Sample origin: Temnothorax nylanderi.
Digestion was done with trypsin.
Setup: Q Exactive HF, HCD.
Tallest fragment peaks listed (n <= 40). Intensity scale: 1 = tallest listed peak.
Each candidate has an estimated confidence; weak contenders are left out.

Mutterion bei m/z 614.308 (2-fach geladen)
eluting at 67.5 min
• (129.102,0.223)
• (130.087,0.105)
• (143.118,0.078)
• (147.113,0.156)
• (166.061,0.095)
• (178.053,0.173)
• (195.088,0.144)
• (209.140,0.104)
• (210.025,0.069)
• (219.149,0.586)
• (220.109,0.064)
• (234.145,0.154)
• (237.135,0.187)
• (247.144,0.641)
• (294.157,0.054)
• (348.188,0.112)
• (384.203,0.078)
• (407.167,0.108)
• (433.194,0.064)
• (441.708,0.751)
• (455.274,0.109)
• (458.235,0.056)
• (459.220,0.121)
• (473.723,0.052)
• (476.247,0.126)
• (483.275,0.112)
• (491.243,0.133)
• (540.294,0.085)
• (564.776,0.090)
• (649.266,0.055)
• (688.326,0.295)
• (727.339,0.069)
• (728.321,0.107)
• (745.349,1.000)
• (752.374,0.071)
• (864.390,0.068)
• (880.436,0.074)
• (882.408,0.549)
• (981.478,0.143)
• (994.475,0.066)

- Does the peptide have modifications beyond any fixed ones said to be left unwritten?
  No, nothing to report.

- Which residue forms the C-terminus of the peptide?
  Lysine, symbol K.

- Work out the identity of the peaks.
  y1: 147.11
y2: 234.15
y3: 348.19
y4: 476.25
y6: 688.33
y7: 745.35
y8: 882.41
y8++: 441.71
y9: 981.48
y9++: 491.24
y10++: 564.78
b2: 247.14
b4: 483.28
b5: 540.29
b7: 752.37
b8: 880.44
b9: 994.48
y1-H2O: 129.10
y1-NH3: 130.09
y4-H2O: 458.24
y4-NH3: 459.22
y7-H2O: 727.34
y7-NH3: 728.32
y8-H2O: 864.39
y8-NH3++: 433.19
a2: 219.15
a4: 455.27
int(HG): 195.09
int(VH-CO): 209.14
int(VH): 237.14
int(VHG): 294.16
int(FVH): 384.20
int(HGPD): 407.17

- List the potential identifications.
  - VFVHGPDQNSK [0.99]

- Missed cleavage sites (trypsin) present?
  Missed cleavages: none.

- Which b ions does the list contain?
  b2, b4, b5, b7, b8 and b9.